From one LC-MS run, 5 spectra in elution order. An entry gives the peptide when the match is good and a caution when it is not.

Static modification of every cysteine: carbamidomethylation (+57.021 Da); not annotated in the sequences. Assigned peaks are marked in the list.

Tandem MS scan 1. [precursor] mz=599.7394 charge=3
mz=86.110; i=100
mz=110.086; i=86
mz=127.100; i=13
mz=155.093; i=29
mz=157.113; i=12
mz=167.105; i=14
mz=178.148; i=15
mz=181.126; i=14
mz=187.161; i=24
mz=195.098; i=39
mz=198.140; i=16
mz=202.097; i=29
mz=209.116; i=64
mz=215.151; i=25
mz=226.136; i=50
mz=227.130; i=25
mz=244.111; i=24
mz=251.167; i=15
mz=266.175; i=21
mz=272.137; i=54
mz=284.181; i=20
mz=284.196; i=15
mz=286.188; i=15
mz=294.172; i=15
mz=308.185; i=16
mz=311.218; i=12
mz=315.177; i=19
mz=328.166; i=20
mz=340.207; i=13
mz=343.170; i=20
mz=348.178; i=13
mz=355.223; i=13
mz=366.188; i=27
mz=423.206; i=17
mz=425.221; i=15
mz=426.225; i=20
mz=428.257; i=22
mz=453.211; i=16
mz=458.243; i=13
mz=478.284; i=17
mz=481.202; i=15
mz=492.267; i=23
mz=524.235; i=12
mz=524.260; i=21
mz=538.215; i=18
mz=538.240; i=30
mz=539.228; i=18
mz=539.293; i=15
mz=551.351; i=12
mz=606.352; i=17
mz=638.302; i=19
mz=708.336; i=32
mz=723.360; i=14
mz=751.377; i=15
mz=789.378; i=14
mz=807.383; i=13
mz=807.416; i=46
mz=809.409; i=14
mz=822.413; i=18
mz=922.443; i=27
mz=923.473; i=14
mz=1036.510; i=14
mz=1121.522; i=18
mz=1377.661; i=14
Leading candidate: no confident match

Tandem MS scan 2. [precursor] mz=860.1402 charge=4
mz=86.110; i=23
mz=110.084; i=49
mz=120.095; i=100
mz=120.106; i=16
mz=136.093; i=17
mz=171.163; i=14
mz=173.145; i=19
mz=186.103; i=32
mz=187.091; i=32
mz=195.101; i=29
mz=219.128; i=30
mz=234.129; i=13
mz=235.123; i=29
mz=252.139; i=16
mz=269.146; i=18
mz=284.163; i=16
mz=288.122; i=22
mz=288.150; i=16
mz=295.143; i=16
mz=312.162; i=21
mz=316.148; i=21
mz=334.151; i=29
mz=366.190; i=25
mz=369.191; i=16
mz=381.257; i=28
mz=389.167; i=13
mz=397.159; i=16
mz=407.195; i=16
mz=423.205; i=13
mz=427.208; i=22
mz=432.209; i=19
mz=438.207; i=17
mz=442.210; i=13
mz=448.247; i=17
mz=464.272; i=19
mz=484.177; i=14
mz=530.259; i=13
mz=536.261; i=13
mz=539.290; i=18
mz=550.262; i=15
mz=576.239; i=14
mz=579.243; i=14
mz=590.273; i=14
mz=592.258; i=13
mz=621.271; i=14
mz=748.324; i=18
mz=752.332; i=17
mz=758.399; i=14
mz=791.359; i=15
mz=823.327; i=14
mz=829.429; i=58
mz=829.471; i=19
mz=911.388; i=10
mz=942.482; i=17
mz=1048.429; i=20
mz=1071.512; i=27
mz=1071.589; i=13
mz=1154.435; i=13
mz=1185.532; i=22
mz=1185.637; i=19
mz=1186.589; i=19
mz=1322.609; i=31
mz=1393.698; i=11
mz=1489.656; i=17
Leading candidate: none found

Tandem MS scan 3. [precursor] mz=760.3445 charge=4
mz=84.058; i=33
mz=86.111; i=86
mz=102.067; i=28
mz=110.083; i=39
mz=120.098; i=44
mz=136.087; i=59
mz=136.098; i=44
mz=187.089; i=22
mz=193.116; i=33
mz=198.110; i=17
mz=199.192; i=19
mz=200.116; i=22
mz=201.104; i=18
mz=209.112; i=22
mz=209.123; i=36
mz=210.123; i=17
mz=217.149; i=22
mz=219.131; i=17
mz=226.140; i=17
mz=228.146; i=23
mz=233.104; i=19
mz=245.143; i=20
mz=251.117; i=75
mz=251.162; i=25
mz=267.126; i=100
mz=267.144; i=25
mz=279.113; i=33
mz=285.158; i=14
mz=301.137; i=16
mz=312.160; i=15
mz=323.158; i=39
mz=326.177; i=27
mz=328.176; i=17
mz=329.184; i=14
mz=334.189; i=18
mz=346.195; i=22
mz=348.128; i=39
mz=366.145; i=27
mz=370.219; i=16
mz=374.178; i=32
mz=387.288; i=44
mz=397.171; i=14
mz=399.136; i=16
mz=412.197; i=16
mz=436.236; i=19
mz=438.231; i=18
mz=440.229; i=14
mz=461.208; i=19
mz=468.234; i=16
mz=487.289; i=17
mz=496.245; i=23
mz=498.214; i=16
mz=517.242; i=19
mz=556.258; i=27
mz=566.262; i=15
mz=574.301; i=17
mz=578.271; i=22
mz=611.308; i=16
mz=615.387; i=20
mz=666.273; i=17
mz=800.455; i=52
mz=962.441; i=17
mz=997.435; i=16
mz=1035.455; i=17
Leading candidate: unknown

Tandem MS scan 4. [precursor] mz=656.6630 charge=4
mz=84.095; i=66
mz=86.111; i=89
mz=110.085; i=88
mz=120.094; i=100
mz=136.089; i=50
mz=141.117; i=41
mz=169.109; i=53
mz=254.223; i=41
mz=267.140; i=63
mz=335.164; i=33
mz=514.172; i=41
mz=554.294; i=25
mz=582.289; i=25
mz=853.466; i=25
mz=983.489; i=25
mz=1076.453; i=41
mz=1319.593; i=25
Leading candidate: unknown

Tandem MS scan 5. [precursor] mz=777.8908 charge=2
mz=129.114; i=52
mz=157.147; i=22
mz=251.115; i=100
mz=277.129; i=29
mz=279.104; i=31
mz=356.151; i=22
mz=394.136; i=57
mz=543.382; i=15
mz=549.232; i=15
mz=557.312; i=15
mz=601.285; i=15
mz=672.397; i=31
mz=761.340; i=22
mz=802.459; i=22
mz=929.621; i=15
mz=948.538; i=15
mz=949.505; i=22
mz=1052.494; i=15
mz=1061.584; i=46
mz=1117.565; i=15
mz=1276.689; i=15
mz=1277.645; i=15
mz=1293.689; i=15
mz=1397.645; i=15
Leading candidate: unassigned

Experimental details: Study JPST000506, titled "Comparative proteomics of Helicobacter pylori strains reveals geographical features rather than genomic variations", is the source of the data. Bacterial cell lysates digested with trypsin, with phosphopeptide analysis; LC-MS/MS on Q Exactive and TripleTOF 5600 instruments. Recorded for this sample: organism: Helicobacter pylori. Proteolytic enzyme: trypsin.